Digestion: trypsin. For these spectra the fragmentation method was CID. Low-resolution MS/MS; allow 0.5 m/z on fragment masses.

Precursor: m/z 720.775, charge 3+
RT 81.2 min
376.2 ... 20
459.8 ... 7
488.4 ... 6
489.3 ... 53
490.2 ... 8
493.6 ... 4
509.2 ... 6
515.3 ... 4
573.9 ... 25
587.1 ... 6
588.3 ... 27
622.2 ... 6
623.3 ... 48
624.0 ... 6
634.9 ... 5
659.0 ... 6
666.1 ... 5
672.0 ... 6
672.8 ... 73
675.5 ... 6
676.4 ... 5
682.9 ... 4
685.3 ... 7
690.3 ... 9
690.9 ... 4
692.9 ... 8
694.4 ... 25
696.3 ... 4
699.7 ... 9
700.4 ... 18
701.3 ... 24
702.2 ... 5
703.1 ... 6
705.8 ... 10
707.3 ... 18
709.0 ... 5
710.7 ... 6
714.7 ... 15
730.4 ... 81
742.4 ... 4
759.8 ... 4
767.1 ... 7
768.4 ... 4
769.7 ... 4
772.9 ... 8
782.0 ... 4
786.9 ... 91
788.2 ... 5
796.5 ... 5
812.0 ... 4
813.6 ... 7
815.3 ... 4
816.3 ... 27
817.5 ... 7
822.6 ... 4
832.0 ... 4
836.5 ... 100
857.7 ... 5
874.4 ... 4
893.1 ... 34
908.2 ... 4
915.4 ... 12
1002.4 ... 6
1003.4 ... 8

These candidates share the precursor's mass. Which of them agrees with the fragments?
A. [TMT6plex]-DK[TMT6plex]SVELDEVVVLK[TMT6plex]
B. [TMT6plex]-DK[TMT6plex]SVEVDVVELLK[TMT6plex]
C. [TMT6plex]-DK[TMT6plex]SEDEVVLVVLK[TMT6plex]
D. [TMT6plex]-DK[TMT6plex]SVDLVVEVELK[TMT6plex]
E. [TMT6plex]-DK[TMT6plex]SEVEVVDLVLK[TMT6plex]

Candidate E.

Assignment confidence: very strong, 99%
Ions assigned: y1 at 376.2; y2 at 489.3; y2 iso1 at 490.2; b6++ at 573.9; y3 at 588.3; b7++ at 623.3; b8++ at 672.8; y4 at 701.3; precursor-H2O+++ at 714.7; b9++ or y11++ at 730.4; b10++ at 786.9; y5 at 816.3; b11++ at 836.5; b12++ at 893.1; y6 at 915.4